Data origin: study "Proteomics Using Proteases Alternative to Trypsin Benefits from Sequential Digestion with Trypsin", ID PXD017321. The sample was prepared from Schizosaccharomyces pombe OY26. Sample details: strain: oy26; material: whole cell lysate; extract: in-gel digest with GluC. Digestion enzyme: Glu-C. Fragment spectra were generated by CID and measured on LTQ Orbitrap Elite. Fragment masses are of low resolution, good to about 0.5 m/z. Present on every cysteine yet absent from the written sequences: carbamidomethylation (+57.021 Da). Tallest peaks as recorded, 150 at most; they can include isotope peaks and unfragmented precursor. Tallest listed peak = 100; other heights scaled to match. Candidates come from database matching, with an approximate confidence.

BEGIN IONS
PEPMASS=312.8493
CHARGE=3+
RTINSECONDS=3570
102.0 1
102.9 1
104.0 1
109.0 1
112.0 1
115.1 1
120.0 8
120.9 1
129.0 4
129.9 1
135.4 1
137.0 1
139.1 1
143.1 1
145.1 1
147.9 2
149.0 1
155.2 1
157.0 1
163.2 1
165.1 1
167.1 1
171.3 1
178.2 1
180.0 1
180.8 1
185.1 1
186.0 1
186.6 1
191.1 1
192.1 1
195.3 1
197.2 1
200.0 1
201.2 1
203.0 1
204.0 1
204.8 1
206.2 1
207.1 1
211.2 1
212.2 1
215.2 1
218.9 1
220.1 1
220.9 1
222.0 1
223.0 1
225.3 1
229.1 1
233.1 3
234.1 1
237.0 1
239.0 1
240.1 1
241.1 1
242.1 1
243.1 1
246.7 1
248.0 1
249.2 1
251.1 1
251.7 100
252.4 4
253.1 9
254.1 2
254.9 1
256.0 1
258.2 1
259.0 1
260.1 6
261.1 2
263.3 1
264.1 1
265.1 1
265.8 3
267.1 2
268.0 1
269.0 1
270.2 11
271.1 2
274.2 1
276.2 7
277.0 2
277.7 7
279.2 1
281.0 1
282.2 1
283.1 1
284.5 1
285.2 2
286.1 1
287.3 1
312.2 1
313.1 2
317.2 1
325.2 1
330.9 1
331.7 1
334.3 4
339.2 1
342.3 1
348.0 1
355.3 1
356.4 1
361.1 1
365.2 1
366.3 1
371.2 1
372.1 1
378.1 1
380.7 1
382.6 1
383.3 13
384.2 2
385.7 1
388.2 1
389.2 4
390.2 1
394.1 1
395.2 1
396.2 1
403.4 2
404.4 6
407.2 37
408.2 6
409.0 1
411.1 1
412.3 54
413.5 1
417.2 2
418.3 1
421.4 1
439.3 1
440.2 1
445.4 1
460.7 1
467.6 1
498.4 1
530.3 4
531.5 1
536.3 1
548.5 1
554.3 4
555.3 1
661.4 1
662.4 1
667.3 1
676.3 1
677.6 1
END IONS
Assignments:
m/z 276.2: y2
m/z 407.2: y3
m/z 554.3: y4
m/z 277.7: y4 2+
m/z 334.3: y5 2+
m/z 412.3: y6 2+
m/z 270.2: b2
m/z 383.3: b3
m/z 530.3: b4
m/z 265.8: b4 2+
m/z 389.2: y3-H2O
m/z 403.4: y6-H2O 2+
m/z 253.1: b2-NH3
m/z 120.0: imm F
m/z 384.2: b3 M+1
m/z 390.2: y3-H2O M+1
m/z 408.2: y3 M+1
m/z 555.3: y4 M+1
Proposed peptide: IRLFMKE
Confidence: firm, 99%
Precursor error: -0.2 ppm; Share of listed intensity explained: 48%; Bonds covered: 5 of 6; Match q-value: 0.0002; From protein: Heat shock protein 90 homolog (swo1, P41887); Observed mass: 935.526 Da; Order not shown by the fragments: K6-E7